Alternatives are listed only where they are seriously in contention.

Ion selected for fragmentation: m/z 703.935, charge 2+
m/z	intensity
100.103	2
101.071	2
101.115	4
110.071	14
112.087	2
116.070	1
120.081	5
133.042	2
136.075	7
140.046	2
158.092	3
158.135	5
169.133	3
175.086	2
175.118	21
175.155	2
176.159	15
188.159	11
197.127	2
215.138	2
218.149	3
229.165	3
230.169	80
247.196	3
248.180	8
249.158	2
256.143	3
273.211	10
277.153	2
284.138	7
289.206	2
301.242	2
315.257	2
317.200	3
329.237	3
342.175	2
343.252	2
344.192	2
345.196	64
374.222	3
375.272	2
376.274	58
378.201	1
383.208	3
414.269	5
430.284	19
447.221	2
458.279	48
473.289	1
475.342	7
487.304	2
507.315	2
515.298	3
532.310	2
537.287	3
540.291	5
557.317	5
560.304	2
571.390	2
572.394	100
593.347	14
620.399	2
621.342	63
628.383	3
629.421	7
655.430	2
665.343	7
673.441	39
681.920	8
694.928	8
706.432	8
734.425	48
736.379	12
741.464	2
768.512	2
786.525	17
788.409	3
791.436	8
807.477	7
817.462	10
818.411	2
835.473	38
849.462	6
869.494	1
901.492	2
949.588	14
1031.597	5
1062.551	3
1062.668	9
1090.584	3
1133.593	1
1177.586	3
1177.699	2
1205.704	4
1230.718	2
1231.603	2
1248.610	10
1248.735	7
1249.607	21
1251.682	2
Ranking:
- [TMT6plex]-DLYLTPVK[TMT6plex]: 0.99
Modified residues: a TMT 6/10/11-plex tag on the N-terminus and a TMT 6/10/11-plex tag on K8; Elemental formula: C61[13C]8H113N11[15N]2O17; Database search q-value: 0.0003; Taxon: Nematostella vectensis; Stretches of unproven order: none
Peak labels: 376.27 -> y1, 475.34 -> y2, 572.39 -> y3, 673.44 -> y4, 786.53 -> y5, 949.59 -> y6, 1062.67 -> y7, 345.20 -> b1, 458.28 -> b2, 621.34 -> b3, 734.43 -> b4, 835.47 -> b5, 1031.60 -> b7, 655.43 -> y4-H2O, 768.51 -> y5-H2O, 817.46 -> b5-H2O, 317.20 -> a1, 430.28 -> a2, 593.35 -> a3, 706.43 -> a4, 807.48 -> a5, 694.93 -> p-H2O++, 169.13 -> int(PV-CO), 197.13 -> int(PV), 215.14 -> int(LT), 249.16 -> int(LY-CO), 277.15 -> int(LY), 378.20 -> int(YLT), 136.08 -> Y immonium, 230.17 -> tag ion

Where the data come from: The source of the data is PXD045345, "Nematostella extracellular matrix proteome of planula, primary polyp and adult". organism=Nematostella vectensis. Conditions of this sample: material: decellularized mesoglea (extracellular matrix). Cleavage enzyme: trypsin. Spectra from Q Exactive.